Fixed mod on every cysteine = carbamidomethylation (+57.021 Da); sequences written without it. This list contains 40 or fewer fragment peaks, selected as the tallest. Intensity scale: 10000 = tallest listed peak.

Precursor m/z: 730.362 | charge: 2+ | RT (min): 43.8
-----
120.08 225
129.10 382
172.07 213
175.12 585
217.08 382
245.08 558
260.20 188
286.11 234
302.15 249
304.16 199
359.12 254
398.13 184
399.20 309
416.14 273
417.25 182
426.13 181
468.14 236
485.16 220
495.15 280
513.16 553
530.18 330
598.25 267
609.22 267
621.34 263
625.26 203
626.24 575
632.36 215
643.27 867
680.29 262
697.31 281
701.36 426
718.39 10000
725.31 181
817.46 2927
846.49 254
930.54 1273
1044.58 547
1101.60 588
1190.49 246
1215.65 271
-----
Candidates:
  DENGNLVPGFIER (confidence 0.99)
Modifications: none
Molecular formula: C63H98N18O22
Calculated monoisotopic mass: 1458.7103 Da
Cleavages seen: 10 of 12
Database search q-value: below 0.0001
Annotation:
F immonium: 120.08
int(NG): 172.07
y(1): 175.12
a(2): 217.08
b(2): 245.08
int(NGN): 286.11
int(PGF): 302.15
y(2): 304.16
b(3): 359.12
b(4)-H2O: 398.13
int(NGNL): 399.20
b(4): 416.14
y(3): 417.25
b(5)-NH3: 513.16
b(5): 530.18
y(5): 621.34
b(6)-H2O: 625.26
b(6)-NH3: 626.24
b(6): 643.27
y(6)-NH3: 701.36
y(6): 718.39
b(7)-NH3: 725.31
y(7): 817.46
y(8): 930.54
y(9): 1044.58
y(10): 1101.60
y(11): 1215.65

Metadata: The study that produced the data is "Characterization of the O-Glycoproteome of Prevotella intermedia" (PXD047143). Organism(s): Prevotella intermedia ATCC 25611 = DSM 20706. The sample: strain: ATCC 25611. The sample was digested using trypsin. Source instrument: Orbitrap Fusion Lumos.